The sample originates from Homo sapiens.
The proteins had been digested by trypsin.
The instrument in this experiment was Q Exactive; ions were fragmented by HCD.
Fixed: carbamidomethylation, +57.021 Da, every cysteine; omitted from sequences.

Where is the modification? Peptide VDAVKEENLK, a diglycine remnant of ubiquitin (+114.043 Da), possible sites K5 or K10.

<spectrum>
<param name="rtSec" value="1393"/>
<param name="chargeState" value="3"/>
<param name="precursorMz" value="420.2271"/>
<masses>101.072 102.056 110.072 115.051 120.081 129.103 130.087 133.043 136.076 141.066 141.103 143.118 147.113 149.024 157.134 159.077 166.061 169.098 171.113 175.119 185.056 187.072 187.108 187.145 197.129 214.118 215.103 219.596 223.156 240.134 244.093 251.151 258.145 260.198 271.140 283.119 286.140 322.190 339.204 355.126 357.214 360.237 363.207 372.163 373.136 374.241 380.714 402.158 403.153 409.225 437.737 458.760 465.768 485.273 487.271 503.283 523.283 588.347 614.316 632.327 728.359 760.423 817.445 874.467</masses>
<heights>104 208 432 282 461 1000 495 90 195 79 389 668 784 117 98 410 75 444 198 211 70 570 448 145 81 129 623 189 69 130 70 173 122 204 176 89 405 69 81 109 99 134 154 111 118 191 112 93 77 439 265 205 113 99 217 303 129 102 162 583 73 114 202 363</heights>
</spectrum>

site: K5 | peptide: VDAVK(+114.04)EENLK. Looking at y1 at 147.113, y4 at 503.283 and y5 at 632.327, the match is with K5, not with K10.

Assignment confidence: 99%
Interpreted peaks:
ion	m/z
imm(E)	102.056
y1-H2O	129.103
y1-NH3	130.087
y1	147.113
a2	187.108
b2	215.103
a3	258.145
y2	260.198
b3	286.140
internal EEN-H2O	355.126
y3-NH3	357.214
internal EEN	373.136
y3	374.241
y6(2+)	437.737
y4-H2O	485.273
y7(2+)	487.271
y4	503.283
y5-H2O	614.316
y5	632.327
y6	874.467